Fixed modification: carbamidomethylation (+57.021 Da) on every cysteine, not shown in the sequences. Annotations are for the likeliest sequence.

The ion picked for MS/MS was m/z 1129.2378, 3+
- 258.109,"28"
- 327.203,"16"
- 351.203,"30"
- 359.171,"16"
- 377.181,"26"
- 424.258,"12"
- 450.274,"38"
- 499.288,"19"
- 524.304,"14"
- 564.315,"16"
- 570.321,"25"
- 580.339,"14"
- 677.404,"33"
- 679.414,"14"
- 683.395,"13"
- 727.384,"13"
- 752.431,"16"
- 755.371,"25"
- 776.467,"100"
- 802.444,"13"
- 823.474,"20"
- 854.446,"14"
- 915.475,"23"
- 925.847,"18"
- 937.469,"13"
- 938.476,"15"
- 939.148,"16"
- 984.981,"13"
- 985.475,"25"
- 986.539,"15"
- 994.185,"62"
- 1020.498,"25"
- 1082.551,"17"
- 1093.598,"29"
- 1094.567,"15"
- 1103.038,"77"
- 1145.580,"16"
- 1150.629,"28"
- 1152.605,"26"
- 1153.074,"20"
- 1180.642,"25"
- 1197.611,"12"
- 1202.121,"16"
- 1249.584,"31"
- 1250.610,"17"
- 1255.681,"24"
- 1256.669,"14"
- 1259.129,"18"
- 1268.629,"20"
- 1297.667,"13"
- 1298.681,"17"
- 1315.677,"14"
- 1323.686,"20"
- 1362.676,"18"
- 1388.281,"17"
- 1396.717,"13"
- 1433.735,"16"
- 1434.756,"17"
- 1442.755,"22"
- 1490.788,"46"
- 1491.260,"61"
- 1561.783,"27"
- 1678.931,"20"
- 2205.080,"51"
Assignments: 258.109 (b3+); 327.203 (internal-VNI); 351.203 (internal-PPGV); 424.258 (internal-NIVP); 450.274 (internal-PPGVV); 564.315 (internal-PPGVVN); 727.384 (a8+); 755.371 (b8+); 854.446 (b9+); 938.476 (y8+); 1103.038 (y22++); 1180.642 (b12+); 1249.584 (y11+); 1315.677 (y26++); 1362.676 (y12+); 1433.735 (y13+); 1490.788 (y30++); 1561.783 (y15+); 2205.080 (y22+)
Interpretation: EAGFPPGVVNIVPGYGPTAGAAISSHMDIDKVAF isolated at M+1 (probable, 90%)
PTMs: none
Elemental formula: C154H234N38O46S
Calculated monoisotopic mass: 3383.6860 Da
Explained intensity: 34%
Bond coverage: 10 of 33
Taxon: Homo sapiens
Precursor neutral mass: 3384.692 Da (M+1 peak)

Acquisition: This sample is of Homo sapiens origin. Experimental condition: material: lung tissue; clinical group: adjacent non-malignant lung tissue; method: nanoLC-MS/MS, Q Exactive Plus, data-dependent, label-free. The fragments were produced by HCD.